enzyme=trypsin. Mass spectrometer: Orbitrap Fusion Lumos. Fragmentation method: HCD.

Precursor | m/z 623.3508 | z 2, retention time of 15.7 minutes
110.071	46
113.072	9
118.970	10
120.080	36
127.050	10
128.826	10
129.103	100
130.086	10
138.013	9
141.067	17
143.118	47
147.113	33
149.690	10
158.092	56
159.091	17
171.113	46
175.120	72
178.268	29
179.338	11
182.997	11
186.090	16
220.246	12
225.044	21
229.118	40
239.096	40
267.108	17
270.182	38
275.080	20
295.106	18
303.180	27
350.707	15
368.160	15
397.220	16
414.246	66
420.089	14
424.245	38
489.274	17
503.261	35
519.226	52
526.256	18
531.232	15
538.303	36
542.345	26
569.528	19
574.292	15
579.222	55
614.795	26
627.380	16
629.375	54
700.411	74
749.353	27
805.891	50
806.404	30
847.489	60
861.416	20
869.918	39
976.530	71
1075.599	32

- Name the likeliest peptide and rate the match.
  GIVEFASKPAAR
Confidence: secure

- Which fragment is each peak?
  175.120 -> y1 | 414.246 -> y4 | 542.345 -> y5 | 629.375 -> y6 | 700.411 -> y7 | 350.707 -> y7 2+ | 847.489 -> y8 | 424.245 -> y8 2+ | 976.530 -> y9 | 1075.599 -> y10 | 538.303 -> y10 2+ | 171.113 -> b2 | 270.182 -> b3 | 158.092 -> y1-NH3 | 397.220 -> y4-NH3 | 143.118 -> a2 | 229.118 -> internal VE | 489.274 -> internal IVEF | 120.080 -> F immonium

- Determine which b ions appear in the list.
  b2 and b3.

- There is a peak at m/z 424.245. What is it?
  The ion at m/z 424.245 is y8 2+, corresponding to the last 8 residues (FASKPAAR), charge 2+.

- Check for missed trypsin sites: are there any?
  Zero.

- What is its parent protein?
  Splicing factor, proline- and glutamine-rich (SFPQ, P23246), residues 414 to 425.